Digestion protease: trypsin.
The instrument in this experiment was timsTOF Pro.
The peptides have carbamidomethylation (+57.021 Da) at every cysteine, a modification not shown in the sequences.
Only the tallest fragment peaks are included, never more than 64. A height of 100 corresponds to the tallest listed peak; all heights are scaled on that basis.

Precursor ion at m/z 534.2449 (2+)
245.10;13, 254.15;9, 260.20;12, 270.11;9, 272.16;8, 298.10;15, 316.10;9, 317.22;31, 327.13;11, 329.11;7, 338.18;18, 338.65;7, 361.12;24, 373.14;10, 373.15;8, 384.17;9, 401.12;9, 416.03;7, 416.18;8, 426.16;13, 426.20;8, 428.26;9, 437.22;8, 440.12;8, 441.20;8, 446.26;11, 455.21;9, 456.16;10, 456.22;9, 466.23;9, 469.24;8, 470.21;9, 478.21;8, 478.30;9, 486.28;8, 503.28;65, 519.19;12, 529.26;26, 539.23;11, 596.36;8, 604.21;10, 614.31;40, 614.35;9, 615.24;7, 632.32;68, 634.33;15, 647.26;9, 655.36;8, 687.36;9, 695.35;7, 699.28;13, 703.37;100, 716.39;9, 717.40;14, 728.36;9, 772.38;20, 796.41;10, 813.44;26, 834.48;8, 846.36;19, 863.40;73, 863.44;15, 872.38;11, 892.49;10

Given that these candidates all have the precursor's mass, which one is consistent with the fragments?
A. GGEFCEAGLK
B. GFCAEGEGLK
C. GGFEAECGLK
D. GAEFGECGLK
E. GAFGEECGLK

B
Matched b and y ions stand at 2 for A, 7 for B, 2 for C, 3 for D and 3 for E.

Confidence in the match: 99%
Peak labels: y2 260.20, y3 317.22, internal CAE 361.12, y4-H2O 428.26, y4 446.26, y5 503.28, y6-H2O 614.31, y6 632.32, y7 703.37, y8-NH3 846.36, y8 863.40